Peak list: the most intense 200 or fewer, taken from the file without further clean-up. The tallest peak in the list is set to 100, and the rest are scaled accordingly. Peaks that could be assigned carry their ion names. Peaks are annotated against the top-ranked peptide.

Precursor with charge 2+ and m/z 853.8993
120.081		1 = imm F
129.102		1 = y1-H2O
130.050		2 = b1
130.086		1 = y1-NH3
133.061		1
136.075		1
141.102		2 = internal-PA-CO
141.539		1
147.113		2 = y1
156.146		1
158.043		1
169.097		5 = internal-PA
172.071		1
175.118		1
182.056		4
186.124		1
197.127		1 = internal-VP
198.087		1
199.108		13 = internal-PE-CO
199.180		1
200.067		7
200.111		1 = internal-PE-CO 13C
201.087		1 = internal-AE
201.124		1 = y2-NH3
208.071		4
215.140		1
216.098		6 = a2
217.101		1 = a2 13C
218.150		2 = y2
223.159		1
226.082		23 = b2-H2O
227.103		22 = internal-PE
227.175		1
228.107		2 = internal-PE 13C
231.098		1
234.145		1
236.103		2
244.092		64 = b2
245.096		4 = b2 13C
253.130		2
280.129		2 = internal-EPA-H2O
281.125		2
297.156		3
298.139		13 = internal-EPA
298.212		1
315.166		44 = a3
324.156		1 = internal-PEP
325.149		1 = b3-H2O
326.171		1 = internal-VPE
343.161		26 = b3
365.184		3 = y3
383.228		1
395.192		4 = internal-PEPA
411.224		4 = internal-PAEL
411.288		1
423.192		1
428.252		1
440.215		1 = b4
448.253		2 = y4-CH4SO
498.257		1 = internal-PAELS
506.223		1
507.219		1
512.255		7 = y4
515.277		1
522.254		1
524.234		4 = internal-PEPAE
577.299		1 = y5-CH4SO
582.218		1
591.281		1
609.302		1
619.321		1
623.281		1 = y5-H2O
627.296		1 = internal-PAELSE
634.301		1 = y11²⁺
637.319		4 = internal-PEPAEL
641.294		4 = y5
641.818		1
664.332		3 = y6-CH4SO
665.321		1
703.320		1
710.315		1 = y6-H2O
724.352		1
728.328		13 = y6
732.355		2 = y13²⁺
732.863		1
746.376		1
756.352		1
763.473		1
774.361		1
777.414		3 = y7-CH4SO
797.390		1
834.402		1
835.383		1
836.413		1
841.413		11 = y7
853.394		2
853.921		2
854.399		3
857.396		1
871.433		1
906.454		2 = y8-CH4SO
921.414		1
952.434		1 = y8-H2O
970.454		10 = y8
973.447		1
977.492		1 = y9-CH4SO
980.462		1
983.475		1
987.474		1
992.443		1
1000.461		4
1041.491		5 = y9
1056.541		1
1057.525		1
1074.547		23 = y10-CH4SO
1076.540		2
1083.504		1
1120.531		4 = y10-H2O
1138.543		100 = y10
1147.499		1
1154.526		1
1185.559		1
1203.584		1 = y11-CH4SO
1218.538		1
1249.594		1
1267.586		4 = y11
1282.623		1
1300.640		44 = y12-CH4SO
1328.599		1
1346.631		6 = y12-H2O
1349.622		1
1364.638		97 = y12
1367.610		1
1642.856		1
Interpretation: (+27.99)-TNVPEPAELSEFM(+15.99)AK
Confidence: 75%
Competing matches: T(+27.99)NVPEPAELSEFM(+15.99)AK (prob. 10%)
Localization is not certain.
Observed mass: 1705.784 Da

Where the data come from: Sampled organism(s): Arabidopsis thaliana. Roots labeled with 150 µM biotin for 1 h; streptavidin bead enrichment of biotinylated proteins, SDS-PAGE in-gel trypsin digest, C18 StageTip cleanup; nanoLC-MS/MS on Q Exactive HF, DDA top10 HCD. Sample conditions: strain: Col-0; material: root; treatment: biotin 150 µM, 1 h; extract: streptavidin pull-down of biotinylated proteins. Digestion enzyme: trypsin. The peptides were measured on Q Exactive HF. Fragment peaks have been charge-reduced to 1+ wherever their charge could be determined.